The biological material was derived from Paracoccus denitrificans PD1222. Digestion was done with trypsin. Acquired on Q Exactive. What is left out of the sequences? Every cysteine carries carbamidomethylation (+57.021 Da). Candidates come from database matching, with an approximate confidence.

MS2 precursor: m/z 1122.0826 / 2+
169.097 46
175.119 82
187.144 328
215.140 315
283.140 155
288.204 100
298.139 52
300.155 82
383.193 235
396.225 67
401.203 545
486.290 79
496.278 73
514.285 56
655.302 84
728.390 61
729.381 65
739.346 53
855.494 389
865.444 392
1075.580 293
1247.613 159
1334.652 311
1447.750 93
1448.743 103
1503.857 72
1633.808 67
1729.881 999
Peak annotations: 175.119 -> y(1) +R | 288.204 -> y(2) +I | 855.494 -> y(7) | 1075.580 -> y(9) +GY | 1334.652 -> y(12) +SGD | 1447.750 -> y(13) +L | 1729.881 -> y(16) +PGQ | 865.444 -> y(16)++ | 215.140 -> b(2) +TI | 401.203 -> b(4) +AD | 514.285 -> b(5) +I | 383.193 -> b(4)-H2O | 496.278 -> b(5)-H2O | 187.144 -> a(2) | 486.290 -> a(5) | 283.140 -> internal PGQ | 300.155 -> internal IAD | 396.225 -> internal IPGQ | 1448.743 -> y(13) 13C
Candidate peptides:
1) TIADIPGQLSGDGYPEVLEIR (99%)
Chemical formula: C99H159N25O34
Theoretical neutral mass: 2242.1481 Da
Matched intensity: 88%
Backbone bonds with an ion: 9 of 20
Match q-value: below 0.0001
Observed mass: 2242.151 Da